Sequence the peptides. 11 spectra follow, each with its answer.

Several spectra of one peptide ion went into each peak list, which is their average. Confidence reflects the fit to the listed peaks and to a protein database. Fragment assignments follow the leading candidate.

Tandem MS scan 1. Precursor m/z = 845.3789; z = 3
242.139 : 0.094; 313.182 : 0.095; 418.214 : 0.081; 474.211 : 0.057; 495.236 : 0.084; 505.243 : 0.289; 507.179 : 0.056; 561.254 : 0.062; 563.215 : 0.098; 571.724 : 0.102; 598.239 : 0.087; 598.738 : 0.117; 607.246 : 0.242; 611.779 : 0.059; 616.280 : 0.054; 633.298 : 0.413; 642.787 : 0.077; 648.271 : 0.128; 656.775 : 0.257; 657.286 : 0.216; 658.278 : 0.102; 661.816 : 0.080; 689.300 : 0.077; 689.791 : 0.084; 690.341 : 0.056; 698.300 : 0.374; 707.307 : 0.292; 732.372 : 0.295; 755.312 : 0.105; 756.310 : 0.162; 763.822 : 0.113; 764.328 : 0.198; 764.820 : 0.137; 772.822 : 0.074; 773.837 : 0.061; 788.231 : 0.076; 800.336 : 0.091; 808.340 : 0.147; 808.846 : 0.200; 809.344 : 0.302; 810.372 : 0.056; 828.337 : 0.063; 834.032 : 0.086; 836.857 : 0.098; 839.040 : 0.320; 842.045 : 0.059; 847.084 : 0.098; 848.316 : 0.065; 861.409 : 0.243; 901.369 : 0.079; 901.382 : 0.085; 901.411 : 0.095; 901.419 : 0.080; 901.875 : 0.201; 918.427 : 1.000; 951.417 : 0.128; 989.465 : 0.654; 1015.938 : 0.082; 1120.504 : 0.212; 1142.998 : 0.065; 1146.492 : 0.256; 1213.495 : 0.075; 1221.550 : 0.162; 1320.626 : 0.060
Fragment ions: 418.214 (y3), 495.236 (y9++), 505.243 (y4), 507.179 (b9-NH3++), 563.215 (b10-H2O++), 598.738 (b11-H2O++), 616.280 (y5-NH3), 633.298 (y5), 648.271 (b12-H2O++), 657.286 (b12++), 732.372 (y6), 764.328 (b14-H2O++), 764.820 (b14-NH3++), 800.336 (b15-NH3++), 808.846 (b15++), 809.344 (b15++ isotope), 828.337 (b16-H2O++), 861.409 (y7), 901.411 (y8-NH3), 901.419 (y16++), 901.875 (b17++), 918.427 (y8), 951.417 (b18++), 989.465 (y9), 1120.504 (y10), 1142.998 (b21-H2O++), 1146.492 (y21++), 1221.550 (y11), 1320.626 (y12)
Rank 1: Q(deam)IAC(cam)GDSHC(cam)LAVTMAGEVQSWGR
Confidence: 99%
Lower-ranked matches: -
Calculated mass: 2533.1148 Da; Share of listed intensity explained: 60%

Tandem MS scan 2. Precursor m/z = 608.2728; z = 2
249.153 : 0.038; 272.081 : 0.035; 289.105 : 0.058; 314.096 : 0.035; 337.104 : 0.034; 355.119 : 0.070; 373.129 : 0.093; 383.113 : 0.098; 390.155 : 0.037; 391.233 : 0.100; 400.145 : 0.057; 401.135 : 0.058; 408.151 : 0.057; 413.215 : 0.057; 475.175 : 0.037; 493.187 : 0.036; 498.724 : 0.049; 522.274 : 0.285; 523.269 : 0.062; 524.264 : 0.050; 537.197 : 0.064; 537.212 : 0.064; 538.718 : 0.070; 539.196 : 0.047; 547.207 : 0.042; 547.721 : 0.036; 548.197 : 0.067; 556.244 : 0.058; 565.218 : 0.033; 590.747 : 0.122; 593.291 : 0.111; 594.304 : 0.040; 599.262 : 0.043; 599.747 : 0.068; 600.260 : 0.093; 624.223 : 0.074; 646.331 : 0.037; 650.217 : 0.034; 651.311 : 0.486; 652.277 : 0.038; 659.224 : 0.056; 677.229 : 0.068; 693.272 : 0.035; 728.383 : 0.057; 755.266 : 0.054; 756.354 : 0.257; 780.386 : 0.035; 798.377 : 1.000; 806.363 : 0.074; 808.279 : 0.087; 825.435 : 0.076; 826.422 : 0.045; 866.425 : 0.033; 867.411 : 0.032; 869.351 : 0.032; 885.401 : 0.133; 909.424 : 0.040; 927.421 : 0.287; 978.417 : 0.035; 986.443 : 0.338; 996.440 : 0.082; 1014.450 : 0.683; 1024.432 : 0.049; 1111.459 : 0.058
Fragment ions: 272.081 (b3-NH3), 391.233 (y3), 400.145 (b4-H2O), 408.151 (internal FEM), 493.187 (internal SEFE), 498.724 (y8-H2O++), 522.274 (y4), 523.269 (y4 isotope), 537.197 (internal EFEM), 539.196 (internal FEMM), 547.207 (b5-H2O), 548.197 (b5-NH3), 565.218 (b5), 599.262 (precursor-H2O++), 599.747 (precursor-NH3++), 651.311 (y5), 677.229 (b6-NH3), 798.377 (y6), 808.279 (b7-NH3), 927.421 (y7), 996.440 (y8-H2O), 1014.450 (y8), 1111.459 (y9-NH3)
Rank 1: SNSEFEMMLK
Confidence: 99%
Lower-ranked matches: -
Calculated mass: 1214.5311 Da; Share of listed intensity explained: 57%

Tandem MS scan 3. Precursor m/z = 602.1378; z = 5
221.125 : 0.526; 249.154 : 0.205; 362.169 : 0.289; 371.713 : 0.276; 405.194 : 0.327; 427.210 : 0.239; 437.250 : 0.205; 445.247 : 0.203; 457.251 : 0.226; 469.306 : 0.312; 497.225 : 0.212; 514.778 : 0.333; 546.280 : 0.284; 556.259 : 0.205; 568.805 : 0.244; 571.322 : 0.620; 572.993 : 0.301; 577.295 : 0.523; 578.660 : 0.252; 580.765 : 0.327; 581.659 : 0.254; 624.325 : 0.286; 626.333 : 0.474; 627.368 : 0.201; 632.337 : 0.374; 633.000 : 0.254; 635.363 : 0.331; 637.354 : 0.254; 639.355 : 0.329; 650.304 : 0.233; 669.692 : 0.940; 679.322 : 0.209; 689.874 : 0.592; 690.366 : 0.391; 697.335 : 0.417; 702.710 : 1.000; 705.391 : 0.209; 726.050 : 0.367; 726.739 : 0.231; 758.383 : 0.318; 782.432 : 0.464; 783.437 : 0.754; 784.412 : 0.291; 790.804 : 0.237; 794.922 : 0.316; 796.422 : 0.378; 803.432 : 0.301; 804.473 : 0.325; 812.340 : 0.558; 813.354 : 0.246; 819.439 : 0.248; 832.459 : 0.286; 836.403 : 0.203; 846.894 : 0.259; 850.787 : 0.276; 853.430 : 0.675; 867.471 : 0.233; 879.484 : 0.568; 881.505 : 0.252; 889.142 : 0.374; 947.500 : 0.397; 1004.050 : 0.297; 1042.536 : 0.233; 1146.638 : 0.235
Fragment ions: 427.210 (y6++), 457.251 (b4), 469.306 (internal KQVL), 568.805 (y9++), 577.295 (y4), 578.660 (y14+++), 624.325 (y10-H2O++), 669.692 (y16+++), 689.874 (y11++), 690.366 (y5), 702.710 (y17+++), 794.922 (y13-NH3++), 803.432 (y13++), 836.403 (y6-NH3), 850.787 (y21+++), 853.430 (y6), 867.471 (y14++), 947.500 (y15++), 1004.050 (y16++)
Rank 1: TILEPYLAVLC(cam)KQVLEGLLYLHHQR
Confidence: 90%
Lower-ranked matches: -
Calculated mass: 3005.6525 Da; Share of listed intensity explained: 35%

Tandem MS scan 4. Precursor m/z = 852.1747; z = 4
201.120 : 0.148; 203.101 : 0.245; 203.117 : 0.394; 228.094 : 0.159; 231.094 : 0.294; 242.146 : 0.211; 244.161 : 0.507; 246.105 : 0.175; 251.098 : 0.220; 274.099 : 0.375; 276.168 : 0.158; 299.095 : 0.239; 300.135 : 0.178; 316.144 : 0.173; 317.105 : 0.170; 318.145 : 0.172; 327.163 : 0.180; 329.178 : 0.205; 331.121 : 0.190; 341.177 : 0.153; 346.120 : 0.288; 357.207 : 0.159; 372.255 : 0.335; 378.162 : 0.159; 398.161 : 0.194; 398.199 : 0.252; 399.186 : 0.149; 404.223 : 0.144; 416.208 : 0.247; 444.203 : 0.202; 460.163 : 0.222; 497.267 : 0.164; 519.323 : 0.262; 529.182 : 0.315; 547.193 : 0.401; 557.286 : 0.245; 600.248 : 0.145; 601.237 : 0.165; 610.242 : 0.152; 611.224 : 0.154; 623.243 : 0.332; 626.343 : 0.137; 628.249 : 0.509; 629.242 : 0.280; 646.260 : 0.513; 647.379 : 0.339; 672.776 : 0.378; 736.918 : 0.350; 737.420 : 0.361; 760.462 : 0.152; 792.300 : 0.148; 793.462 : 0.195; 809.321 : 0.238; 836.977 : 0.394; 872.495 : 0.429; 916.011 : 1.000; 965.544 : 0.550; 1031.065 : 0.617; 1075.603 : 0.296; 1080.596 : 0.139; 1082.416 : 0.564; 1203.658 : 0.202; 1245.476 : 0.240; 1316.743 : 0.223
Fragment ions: 201.120 (internal SL), 203.101 (a2), 228.094 (internal SAS-H2O), 231.094 (b2), 242.146 (internal LQ), 244.161 (y2), 246.105 (internal SAS), 251.098 (internal YS), 274.099 (internal SAD), 276.168 (internal FK), 300.135 (internal MVS-H2O), 316.144 (internal SDL), 318.145 (internal MVS), 329.178 (internal LQS), 331.121 (internal QSD), 346.120 (b3), 357.207 (internal SLGV), 372.255 (y3), 378.162 (internal DYV), 404.223 (internal QFK), 444.203 (internal LQSD), 519.323 (y4), 647.379 (y5), 736.918 (y13++), 737.420 (y13++ isotope), 760.462 (y6), 792.300 (b7-H2O), 793.462 (y14++), 836.977 (y15++), 872.495 (y16++), 916.011 (y17++), 965.544 (y18++), 1031.065 (y19++), 1075.603 (y9), 1080.596 (y20++), 1203.658 (y10), 1316.743 (y11)
Rank 1: TEDN(deam)SVYSADYVMVSASLGVLQSDLIQFKPK
Confidence: 99%
Lower-ranked matches: -
Calculated mass: 3404.6698 Da; Share of listed intensity explained: 59%

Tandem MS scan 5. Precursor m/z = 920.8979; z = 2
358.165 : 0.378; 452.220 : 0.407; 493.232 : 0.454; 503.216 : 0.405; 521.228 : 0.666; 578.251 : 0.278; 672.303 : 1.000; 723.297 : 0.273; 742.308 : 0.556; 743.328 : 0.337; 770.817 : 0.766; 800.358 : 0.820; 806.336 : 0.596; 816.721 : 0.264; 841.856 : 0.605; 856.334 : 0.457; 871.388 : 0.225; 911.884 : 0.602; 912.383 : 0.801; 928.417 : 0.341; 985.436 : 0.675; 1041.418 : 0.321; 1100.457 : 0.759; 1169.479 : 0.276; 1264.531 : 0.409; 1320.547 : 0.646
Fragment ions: 358.165 (b5), 452.220 (y4), 493.232 (a6), 503.216 (b6-H2O), 521.228 (b6), 578.251 (b7), 672.303 (y6), 723.297 (b8-H2O), 742.308 (y15++), 770.817 (y16++), 800.358 (y8), 806.336 (y17++), 841.856 (y18++), 856.334 (b9), 871.388 (y9), 911.884 (precursor-H2O++), 912.383 (precursor-NH3++), 928.417 (y10), 985.436 (y11), 1041.418 (b12), 1100.457 (y12), 1169.479 (b14), 1320.547 (y14)
Rank 1: SAAAGYGYDGGAGAGYGYGR
Confidence: 99%
Lower-ranked matches: -
Calculated mass: 1839.7812 Da; Share of listed intensity explained: 92%

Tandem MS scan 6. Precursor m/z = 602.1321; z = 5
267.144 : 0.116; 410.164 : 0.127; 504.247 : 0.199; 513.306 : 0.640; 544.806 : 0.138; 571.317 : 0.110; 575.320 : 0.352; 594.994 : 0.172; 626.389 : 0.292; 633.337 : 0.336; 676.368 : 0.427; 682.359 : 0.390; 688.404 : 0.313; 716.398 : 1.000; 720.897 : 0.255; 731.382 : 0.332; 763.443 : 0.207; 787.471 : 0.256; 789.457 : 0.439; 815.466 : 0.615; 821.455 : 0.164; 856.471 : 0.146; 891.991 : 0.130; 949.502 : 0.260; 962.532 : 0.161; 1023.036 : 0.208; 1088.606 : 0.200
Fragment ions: 410.164 (internal FFD), 504.247 (b4), 513.306 (y4), 544.806 (y9++), 571.317 (y15+++), 594.994 (y16+++), 626.389 (y5), 633.337 (y17+++), 682.359 (y18+++), 688.404 (a6), 716.398 (b6), 720.897 (y12++), 731.382 (y19+++), 763.443 (y6), 787.471 (a7), 815.466 (b7), 856.471 (y15++), 891.991 (y16++), 949.502 (y17++), 962.532 (b8), 1023.036 (y18++), 1088.606 (y9)
Rank 1: RPYSVLVFFDAASLHSKPDLHLPQLR
Confidence: 90%
Lower-ranked matches: -
Calculated mass: 3005.6239 Da; Share of listed intensity explained: 81%

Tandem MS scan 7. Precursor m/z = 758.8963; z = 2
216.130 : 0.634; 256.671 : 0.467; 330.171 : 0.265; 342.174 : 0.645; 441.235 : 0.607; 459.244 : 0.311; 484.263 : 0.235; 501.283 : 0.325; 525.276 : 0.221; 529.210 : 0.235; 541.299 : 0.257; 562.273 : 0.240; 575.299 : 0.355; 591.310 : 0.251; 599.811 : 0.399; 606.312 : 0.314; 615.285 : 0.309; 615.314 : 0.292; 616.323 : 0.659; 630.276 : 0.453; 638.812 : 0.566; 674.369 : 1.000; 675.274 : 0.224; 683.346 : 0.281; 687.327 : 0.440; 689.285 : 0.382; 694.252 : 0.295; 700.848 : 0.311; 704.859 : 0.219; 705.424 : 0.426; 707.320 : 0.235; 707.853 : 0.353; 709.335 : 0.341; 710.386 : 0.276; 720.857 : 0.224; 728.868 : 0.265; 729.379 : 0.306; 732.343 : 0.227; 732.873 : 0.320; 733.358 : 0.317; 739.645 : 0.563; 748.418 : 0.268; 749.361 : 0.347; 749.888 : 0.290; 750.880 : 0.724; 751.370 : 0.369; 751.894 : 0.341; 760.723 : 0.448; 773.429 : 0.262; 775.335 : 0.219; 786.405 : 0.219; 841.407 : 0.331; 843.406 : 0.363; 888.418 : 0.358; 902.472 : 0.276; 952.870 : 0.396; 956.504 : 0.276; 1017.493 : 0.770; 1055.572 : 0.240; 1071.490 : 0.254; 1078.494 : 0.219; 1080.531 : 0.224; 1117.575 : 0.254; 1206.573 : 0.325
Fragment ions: 216.130 (b2), 330.171 (b3), 615.314 (b6), 674.369 (y6), 749.888 (precursor-H2O++), 773.429 (y7), 843.406 (b8), 902.472 (y8), 956.504 (b9), 1017.493 (y9), 1055.572 (b10)
Rank 1: SKNAVDEVLVADEK
Confidence: 99%
Lower-ranked matches: -
Calculated mass: 1515.7781 Da; Share of listed intensity explained: 20%

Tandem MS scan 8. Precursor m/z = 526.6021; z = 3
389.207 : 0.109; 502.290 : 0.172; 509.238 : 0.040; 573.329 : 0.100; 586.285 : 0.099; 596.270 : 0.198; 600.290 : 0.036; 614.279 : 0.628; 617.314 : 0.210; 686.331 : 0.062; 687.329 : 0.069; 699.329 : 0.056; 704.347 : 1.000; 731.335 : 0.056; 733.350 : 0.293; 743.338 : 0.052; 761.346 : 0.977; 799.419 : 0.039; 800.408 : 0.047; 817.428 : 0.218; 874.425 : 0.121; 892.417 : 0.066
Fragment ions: 389.207 (y3), 502.290 (y4), 509.238 (b5-H2O), 586.285 (b11-H2O++), 596.270 (b6-H2O), 600.290 (y5-NH3), 614.279 (b6), 617.314 (y5), 686.331 (y6-H2O), 704.347 (y6), 733.350 (a7), 743.338 (b7-H2O), 761.346 (b7), 799.419 (y7-H2O), 800.408 (y7-NH3), 817.428 (y7), 874.425 (b8)
Rank 1: RPEGSSFLSDLNQK
Confidence: 90%
Lower-ranked matches: -
Calculated mass: 1576.7845 Da; Share of listed intensity explained: 93%

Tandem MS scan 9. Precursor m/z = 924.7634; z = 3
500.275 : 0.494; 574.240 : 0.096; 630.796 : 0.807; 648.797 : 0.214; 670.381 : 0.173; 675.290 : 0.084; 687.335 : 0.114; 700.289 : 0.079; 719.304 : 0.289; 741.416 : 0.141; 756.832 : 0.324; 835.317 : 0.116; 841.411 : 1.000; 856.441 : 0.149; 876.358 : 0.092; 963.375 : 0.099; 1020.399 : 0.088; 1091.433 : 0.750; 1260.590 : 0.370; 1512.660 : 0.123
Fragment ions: 500.275 (y4), 574.240 (b5), 630.796 (y11++), 670.381 (y6), 675.290 (b6), 687.335 (y12++), 741.416 (y7), 835.317 (b7), 841.411 (y15++), 856.441 (y8), 963.375 (b9), 1020.399 (b10), 1091.433 (b11), 1260.590 (y11), 1512.660 (b15)
Rank 1: SEPPYTC(cam)GAGAPPNIPFC(cam)DAGLPIDR
Confidence: 90%
Lower-ranked matches: -
Calculated mass: 2771.2683 Da; Share of listed intensity explained: 82%

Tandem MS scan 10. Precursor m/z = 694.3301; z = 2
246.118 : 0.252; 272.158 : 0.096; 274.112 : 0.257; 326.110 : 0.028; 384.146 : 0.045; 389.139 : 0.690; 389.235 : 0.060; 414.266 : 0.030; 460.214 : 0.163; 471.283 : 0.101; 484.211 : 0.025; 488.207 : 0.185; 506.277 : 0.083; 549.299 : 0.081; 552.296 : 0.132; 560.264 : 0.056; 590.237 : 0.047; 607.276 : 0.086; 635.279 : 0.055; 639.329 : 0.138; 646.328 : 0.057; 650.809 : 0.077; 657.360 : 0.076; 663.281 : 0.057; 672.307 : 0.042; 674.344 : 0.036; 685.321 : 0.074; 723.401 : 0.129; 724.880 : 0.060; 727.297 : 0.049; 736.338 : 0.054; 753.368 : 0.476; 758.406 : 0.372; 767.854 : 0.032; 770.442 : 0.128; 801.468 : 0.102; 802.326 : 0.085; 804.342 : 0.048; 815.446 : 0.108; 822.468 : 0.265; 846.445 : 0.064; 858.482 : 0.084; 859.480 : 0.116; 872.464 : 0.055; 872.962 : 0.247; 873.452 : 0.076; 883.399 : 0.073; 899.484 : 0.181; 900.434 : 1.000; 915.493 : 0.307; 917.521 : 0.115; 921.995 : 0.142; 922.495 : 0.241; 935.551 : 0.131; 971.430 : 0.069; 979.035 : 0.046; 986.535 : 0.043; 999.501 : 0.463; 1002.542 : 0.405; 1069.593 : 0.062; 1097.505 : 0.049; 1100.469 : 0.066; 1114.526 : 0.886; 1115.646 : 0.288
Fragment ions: 246.118 (a2), 274.112 (b2), 389.139 (b3), 389.235 (y3), 460.214 (a4), 488.207 (b4), 552.296 (y4), 607.276 (a5), 635.279 (b5), 639.329 (y5), 650.809 (y10++), 685.321 (precursor-H2O++), 736.338 (y6-NH3), 753.368 (y6), 883.399 (y7-NH3), 900.434 (y7), 999.501 (y8), 1097.505 (y9-NH3), 1114.526 (y9)
Rank 1: SWDVFNSYLEK
Confidence: 99%
Lower-ranked matches: -
Calculated mass: 1386.6456 Da; Share of listed intensity explained: 51%

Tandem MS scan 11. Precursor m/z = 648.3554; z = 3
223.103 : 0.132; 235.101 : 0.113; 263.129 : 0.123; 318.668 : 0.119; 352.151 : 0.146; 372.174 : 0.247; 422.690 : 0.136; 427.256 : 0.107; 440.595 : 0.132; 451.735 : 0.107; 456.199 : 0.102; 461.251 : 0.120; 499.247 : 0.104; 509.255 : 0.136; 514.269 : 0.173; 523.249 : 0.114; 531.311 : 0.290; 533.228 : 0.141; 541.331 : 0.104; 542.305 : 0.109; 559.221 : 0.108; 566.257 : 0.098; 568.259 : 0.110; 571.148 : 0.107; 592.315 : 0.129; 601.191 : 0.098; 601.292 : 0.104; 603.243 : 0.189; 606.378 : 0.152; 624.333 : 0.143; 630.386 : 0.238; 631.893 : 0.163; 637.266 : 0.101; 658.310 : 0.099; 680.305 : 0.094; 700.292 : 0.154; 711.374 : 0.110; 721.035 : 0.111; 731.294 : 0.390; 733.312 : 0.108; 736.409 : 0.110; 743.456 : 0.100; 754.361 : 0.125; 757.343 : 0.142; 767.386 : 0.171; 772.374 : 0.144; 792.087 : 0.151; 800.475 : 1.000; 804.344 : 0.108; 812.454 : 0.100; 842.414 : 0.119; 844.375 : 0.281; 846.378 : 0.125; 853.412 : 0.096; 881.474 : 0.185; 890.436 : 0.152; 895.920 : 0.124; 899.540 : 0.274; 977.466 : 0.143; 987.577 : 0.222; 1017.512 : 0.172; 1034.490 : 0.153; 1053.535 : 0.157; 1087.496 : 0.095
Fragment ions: 427.256 (y4-NH3), 531.311 (y5), 541.331 (y11-H2O++), 601.191 (b5-NH3), 731.294 (b6), 743.456 (y7), 800.475 (y8), 844.375 (b7), 899.540 (y9)
Rank 1: QDMQDLLLSVGIVSPVTK
Confidence: 90%
Lower-ranked matches: -
Calculated mass: 1942.0445 Da; Share of listed intensity explained: 26%

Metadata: The sample was sourced from Zea mays. The fragmentation method was CID.